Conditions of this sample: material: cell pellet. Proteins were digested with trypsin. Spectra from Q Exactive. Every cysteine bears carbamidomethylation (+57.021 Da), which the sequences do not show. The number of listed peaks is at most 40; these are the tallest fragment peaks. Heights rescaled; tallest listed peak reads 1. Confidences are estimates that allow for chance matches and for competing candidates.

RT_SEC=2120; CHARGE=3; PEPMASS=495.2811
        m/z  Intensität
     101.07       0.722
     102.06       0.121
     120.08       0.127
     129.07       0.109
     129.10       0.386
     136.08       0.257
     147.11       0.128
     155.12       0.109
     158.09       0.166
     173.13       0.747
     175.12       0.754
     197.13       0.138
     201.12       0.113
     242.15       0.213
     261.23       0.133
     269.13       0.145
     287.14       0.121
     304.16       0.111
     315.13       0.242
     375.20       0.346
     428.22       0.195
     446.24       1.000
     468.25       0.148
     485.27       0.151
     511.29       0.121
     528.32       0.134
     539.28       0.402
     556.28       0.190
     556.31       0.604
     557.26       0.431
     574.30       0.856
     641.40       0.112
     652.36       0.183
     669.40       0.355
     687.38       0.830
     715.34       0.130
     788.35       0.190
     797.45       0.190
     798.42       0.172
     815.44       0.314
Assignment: KIENALQLQAAER
Estimated confidence: almost certain
Alternative assignments: nothing close
Elemental formula: C63H110N20O21 | Error: +4.1 ppm
Labelled peaks: imm. E 102.06 | y1-NH3 158.09 | y1 175.12 | internal LQ 242.15 | y2-NH3 287.14 | y2 304.16 | internal ENA 315.13 | y3 375.20 | internal IENA 428.22 | y4 446.24 | b4-NH3 468.25 | b4 485.27 | b9-NH3^2+ 511.29 | a5 528.32 | b5-NH3 539.28 | y5-H2O 556.28 | b5 556.31 | y5 574.30 | a6 641.40 | b6 669.40 | y6 687.38 | b7 797.45 | y7 815.44